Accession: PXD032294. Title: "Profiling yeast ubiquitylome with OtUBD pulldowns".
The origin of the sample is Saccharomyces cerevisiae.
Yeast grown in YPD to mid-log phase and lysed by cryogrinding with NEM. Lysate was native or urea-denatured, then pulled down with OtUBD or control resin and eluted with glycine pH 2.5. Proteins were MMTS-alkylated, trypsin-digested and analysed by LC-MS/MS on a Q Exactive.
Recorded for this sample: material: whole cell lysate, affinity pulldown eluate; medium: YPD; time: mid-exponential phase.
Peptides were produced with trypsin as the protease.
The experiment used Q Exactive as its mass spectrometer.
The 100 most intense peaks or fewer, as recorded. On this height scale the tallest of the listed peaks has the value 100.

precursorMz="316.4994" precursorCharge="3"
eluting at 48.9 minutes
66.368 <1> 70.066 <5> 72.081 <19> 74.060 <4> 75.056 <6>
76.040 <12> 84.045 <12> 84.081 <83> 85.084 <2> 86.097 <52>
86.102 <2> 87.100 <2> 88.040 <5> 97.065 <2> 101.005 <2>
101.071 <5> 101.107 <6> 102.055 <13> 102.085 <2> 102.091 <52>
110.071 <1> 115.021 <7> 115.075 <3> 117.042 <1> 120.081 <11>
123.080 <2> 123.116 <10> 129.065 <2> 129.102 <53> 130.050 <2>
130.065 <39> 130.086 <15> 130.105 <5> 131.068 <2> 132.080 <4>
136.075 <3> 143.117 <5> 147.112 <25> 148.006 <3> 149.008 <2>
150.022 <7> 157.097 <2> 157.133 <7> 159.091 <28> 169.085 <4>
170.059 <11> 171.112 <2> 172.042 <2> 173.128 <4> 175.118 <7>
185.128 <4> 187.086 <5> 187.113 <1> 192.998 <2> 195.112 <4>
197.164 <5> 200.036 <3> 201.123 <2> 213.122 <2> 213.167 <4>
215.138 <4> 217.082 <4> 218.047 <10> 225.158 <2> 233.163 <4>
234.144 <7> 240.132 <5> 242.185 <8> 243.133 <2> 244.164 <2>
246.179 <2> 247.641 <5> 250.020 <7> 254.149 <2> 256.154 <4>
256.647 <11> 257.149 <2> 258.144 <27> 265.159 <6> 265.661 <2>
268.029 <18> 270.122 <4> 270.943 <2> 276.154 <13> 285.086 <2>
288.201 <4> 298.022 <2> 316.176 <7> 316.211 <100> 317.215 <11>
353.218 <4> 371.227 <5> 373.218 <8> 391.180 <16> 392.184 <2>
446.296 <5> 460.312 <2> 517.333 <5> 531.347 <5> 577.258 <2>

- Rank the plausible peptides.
  KLEWDEK
Posterior probability: 99%

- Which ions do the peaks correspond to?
  74.060 (y1++); 84.045 (imm E-H2O); 84.081 (imm K-NH3); 85.084 (imm K-NH3 iso1); 86.097 (imm L/I); 87.100 (imm L/I iso1); 88.040 (imm D); 101.107 (a1); 102.055 (imm E); 129.102 (y1-H2O); 130.086 (y1-NH3); 147.112 (y1); 159.091 (imm W); 225.158 (b2-NH3); 242.185 (b2); 258.144 (y2-H2O); 276.154 (y2); 353.218 (b3-H2O); 371.227 (b3); 391.180 (y3); 392.184 (y3 iso1); 577.258 (y4)